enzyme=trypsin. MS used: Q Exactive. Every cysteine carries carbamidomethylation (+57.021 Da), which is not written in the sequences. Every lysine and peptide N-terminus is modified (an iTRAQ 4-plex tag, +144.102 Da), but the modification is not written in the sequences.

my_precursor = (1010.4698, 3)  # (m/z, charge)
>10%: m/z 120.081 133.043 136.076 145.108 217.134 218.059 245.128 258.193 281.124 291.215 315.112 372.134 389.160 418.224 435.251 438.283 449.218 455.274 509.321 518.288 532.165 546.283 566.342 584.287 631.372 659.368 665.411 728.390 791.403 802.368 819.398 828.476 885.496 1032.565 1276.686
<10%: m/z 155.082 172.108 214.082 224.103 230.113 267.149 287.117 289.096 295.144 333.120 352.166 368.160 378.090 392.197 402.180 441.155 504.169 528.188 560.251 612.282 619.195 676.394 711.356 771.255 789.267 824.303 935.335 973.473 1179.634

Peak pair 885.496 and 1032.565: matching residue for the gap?
Between the peaks lies a gap of 147.069, matching phenylalanine (F), for which the residue mass is 147.068.

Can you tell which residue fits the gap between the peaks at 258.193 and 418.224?
Gap: 160.031 | Match: cysteine (C) with carbamidomethylation | Residue mass: 160.031

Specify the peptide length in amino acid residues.
24 residues long.

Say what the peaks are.
immonium F = 120.081, immonium C(cam) = 133.043, immonium Y = 136.076, whole tag = 145.108, int(PG) = 155.082, int(PF-CO) = 217.134, int(GC) = 218.059, int(TQ) = 230.113, int(PF) = 245.128, b1 = 258.193, int(FF-CO) = 267.149, int(CQ) = 289.096, y1 = 291.215, int(FF) = 295.144, int(CPG) = 315.112, int(FFG) = 352.166, int(FGY) = 368.160, int(PGCG) = 372.134, int(CGC) = 378.090, int(PFF) = 392.197, int(CQL) = 402.180, b2 = 418.224, y2 = 438.283, int(PFFG) = 449.218, y3 = 509.321, a3 = 518.288, int(PGCGC) = 532.165, b3 = 546.283, y4 = 566.342, int(PFFGY) = 612.282, int(PGCGCS) = 619.195, a4 = 631.372, b4 = 659.368, y5 = 665.411, int(PFFGYV) = 711.356, a5 = 791.403, b5-NH3 = 802.368, b5 = 819.398, y6 = 828.476, y7 = 885.496, b7 = 973.473, y8 = 1032.565, y9 = 1179.634, y10 = 1276.686

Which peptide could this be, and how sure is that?
LCQLCPGCGCSSTQPFFGYVGAFK (confident)

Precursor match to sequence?
Compared with the calculated m/z (1010.4722), the error amounts to -2.4 ppm.

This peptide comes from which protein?
Serotransferrin (Tf, Q921I1), residues 189 to 212; it is shared, with other genes numbering 1.

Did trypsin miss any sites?
No, none.

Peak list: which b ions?
b1, b2, b3, b4, b5 and b7.